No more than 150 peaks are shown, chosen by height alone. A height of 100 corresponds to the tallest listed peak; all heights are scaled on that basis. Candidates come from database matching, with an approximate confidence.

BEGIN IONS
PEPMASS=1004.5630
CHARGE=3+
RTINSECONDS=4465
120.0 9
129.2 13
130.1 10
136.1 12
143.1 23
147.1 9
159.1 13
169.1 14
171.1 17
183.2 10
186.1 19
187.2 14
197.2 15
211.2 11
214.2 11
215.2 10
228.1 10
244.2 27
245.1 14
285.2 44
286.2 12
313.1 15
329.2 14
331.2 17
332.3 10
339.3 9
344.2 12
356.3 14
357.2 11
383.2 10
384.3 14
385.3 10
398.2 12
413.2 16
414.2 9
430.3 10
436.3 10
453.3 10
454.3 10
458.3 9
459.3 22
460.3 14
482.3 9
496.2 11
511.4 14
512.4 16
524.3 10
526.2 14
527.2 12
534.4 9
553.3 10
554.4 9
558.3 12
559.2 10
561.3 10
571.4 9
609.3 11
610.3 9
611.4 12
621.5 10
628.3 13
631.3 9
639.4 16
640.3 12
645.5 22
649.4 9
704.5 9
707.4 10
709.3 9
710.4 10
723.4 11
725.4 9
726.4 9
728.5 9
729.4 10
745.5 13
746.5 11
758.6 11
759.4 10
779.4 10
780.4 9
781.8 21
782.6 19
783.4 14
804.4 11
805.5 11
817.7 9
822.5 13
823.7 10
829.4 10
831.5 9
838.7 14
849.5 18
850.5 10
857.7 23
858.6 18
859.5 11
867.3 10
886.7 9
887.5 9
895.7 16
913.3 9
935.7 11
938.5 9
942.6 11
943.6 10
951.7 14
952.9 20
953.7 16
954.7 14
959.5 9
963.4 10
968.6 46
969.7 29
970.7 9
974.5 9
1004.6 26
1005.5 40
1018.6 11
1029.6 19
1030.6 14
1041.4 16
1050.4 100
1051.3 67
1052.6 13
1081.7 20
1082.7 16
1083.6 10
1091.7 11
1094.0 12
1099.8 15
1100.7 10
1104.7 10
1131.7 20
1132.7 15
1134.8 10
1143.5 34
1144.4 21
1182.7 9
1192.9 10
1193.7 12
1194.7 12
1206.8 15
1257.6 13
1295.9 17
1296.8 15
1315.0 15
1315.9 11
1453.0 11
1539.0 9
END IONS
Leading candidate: GLNVDEVSVPVIGGHSGVTILPLLSQVSPK
P(correct): 99%
Mods: none | Formula: C135H227N35O42 | Intensity explained: 26% | Backbone bonds with an ion: 18 of 29 | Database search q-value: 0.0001 | Organism: Exaiptasia diaphana | Stretches of unproven order: G1-L2, D5-E6, P10-I12, G13-H15, S16-V18, T19-I20, P22-L24
Fragment matches:
m/z 147.1: y1
m/z 244.2: y2
m/z 331.2: y3
m/z 430.3: y4
m/z 558.3: y5
m/z 645.5: y6
m/z 968.6: y9
m/z 1081.7: y10
m/z 1295.9: y12
m/z 1539.0: y15
m/z 895.7: y18++
m/z 1050.4: y21++
m/z 1099.8: y22++
m/z 1143.5: y23++
m/z 1192.9: y24++
m/z 1315.0: y26++
m/z 171.1: b2
m/z 285.2: b3
m/z 384.3: b4
m/z 628.3: b6
m/z 482.3: b5-NH3
m/z 710.4: b7-NH3
m/z 838.7: y16++ or y25+++
m/z 969.7: y9 M+1
m/z 1082.7: y10 M+1
m/z 1296.8: y12 M+1

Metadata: Source organism: Exaiptasia diaphana. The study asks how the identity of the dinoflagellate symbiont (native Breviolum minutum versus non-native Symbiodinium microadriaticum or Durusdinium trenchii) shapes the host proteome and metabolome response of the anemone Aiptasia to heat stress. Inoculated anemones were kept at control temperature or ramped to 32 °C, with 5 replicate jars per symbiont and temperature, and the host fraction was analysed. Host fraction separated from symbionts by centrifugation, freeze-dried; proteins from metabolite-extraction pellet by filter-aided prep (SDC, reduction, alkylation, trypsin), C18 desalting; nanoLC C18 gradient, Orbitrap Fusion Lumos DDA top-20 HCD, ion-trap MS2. Sample conditions: material: host tissue fraction (symbionts removed). Cleaved with trypsin. Instrument used: Orbitrap Fusion Lumos. Fragmentation used: HCD. Fragments were measured at unit resolution, so match them within 0.5 m/z.